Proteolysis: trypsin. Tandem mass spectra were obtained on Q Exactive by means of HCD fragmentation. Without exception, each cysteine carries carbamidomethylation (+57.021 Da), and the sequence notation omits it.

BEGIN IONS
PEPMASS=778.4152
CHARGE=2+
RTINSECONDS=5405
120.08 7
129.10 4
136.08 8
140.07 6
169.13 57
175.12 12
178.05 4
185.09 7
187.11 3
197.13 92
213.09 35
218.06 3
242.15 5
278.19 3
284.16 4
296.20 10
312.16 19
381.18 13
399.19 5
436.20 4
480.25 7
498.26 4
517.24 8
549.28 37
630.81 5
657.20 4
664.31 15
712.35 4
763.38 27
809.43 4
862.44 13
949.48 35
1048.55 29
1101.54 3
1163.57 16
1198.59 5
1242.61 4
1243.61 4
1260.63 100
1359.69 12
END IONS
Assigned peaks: y1 +R 175.12, y3 +TC 436.20, y4 +L 549.28, y5 +D 664.31, y6 +V 763.38, y7 +V 862.44, y8 +S 949.48, y9 +V 1048.55, y10 +D 1163.57, y11 +P 1260.63, y11 2+ 630.81, y12 +V 1359.69, b2 +VP 197.13, b3 +V 296.20, y11-H2O 1242.61, b3-H2O 278.19, a2 169.13, internal-PD-CO 185.09, internal-VS 187.11, internal-PD 213.09, internal-VPD 312.16, internal-PDVS 399.19, internal-PDVSV 498.26, y11-H2O M+1 1243.61
Match: VPVPDVSVVDLTCR - 99%
Molecular formula: C67H114N18O22S
Monoisotopic mass: 1554.8076 Da
Explained intensity: 86%
Precursor neutral mass: 1554.816 Da